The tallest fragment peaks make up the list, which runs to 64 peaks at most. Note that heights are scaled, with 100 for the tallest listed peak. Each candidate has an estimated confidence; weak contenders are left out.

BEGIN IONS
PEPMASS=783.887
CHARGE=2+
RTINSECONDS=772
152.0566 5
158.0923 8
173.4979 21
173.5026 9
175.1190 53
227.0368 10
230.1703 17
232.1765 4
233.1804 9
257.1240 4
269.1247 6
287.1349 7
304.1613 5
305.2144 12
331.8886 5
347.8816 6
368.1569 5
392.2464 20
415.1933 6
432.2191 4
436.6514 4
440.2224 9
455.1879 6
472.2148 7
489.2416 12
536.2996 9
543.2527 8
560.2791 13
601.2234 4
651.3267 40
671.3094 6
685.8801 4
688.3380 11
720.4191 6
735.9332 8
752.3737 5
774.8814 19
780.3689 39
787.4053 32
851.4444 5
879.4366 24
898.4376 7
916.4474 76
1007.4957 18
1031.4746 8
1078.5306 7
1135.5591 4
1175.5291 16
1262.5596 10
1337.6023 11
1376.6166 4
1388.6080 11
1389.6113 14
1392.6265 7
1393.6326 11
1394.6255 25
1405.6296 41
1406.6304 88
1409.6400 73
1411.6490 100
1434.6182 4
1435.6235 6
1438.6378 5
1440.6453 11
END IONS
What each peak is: y(1)-NH3 = 158.09, y(1) = 175.12, internal QAG = 257.12, y(2)-NH3 = 287.13, y(2) = 304.16, tag ion = 305.21, b(1) = 392.25, y(3)-NH3 = 415.19, y(3) = 432.22, y(4)-NH3 = 472.21, y(4) = 489.24, b(3) = 536.30, y(5)-NH3 = 543.25, y(5) = 560.28, b(4) = 651.33, y(6)-NH3 = 671.31, y(6) = 688.34, a(5) = 752.37, precursor-H2O++ = 774.88, b(5) = 780.37, y(7) = 787.41, a(6) = 851.44, b(6) = 879.44, y(8)-H2O = 898.44, y(8) = 916.45, b(7) = 1007.50, y(9) = 1031.47, b(8) = 1078.53, b(9) = 1135.56, y(11) = 1175.53
Candidate: [TMTpro]-SGSDEVQAGQER
Reliability: 0.99
Mods: a TMTpro tag on the N-terminus
Elemental formula: C56[13C]7H104N18[15N]2O26
Theoretical neutral mass: 1565.7606 Da
Share of listed intensity explained: 47%
Bond coverage: 10 of 11
Taxon: Rattus norvegicus

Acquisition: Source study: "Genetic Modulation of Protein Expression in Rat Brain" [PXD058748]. Species: Rattus norvegicus. Conditions of this sample: material: whole brain. The digest was prepared with trypsin. These are HCD spectra acquired on Orbitrap Fusion.